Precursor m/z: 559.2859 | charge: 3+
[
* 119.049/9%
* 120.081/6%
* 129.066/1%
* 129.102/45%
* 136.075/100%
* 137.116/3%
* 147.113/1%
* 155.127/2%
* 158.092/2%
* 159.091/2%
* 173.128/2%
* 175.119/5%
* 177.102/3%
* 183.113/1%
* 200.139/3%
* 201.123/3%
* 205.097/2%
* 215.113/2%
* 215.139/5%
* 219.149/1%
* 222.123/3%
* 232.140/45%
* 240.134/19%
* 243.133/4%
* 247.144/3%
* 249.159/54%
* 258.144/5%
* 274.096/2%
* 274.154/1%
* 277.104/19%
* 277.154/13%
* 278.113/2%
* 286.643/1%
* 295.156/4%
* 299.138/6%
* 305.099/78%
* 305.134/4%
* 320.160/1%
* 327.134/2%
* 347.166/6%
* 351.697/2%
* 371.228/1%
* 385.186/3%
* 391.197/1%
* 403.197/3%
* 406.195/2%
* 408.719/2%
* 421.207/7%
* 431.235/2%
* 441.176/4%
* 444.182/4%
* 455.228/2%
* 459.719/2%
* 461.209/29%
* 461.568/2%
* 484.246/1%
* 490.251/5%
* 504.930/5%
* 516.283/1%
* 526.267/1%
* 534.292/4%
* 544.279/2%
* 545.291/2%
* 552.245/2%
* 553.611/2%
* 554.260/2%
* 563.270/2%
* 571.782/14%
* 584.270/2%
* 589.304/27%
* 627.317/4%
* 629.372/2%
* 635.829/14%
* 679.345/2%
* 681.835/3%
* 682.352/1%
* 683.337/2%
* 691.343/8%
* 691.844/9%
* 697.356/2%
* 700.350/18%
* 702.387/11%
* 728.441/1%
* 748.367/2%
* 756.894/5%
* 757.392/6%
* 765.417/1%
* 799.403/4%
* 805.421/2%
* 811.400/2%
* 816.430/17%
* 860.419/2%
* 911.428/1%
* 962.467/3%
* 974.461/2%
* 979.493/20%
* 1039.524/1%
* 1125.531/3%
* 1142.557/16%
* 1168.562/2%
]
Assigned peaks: 136.075: immonium Y | 158.092: y1-NH3 | 175.119: y1 | 215.113: y2-NH3 | 215.139: int. LE-CO | 232.140: y2 | 240.134: int. EK-H2O | 243.133: int. LE | 249.159: a2 | 258.144: int. EK | 277.154: b2 | 278.113: int. YN | 286.643: y5-NH3++ | 295.156: y5++ | 299.138: int. YY-CO | 327.134: int. YY | 347.166: y3 | 351.697: y6++ | 371.228: int. LEK | 391.197: int. YNL | 403.197: int. EKY-H2O | 406.195: b3 | 408.719: y7++ | 421.207: int. EKY | 441.176: int. YYN | 444.182: y4-NH3 | 455.228: int. KYY | 461.209: y4 | 490.251: y8++ | 504.930: y12+++ | 516.283: b4-H2O | 534.292: b4 | 544.279: b8++ | 553.611: precursor-NH3+++ | 554.260: int. YYNL | 563.270: y9-NH3++ | 571.782: y9++ | 584.270: int. EKYY | 589.304: y5 | 627.317: y10-NH3++ | 635.829: y10++ | 679.345: b5-H2O | 691.343: y11-H2O++ | 691.844: y11-H2O++ iso1 | 697.356: b5 | 700.350: y11++ | 702.387: y6 | 756.894: y12++ | 757.392: y12++ iso1 | 799.403: y7-NH3 | 816.430: y7 | 860.419: b6 | 962.467: y8-NH3 | 974.461: b7 | 979.493: y8 | 1125.531: y9-NH3 | 1142.557: y9
Proposed peptides:
  YLEKYYNLKNDGR, 99%
Modifications: none
Chemical formula: C76H114N20O23
Theoretical neutral mass: 1674.8366 Da
Bond coverage: 12 of 12
Observed mass: 1674.836 Da

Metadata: This sample is of Homo sapiens origin. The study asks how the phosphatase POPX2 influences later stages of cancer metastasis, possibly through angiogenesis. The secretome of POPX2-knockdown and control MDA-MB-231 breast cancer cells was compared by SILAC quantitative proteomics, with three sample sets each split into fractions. Conditions of this sample: strain: MDA-MB-231; material: conditioned medium (secretome); method: SILAC, Q Exactive. Proteolysis was carried out with trypsin. Peptide fragmentation: HCD.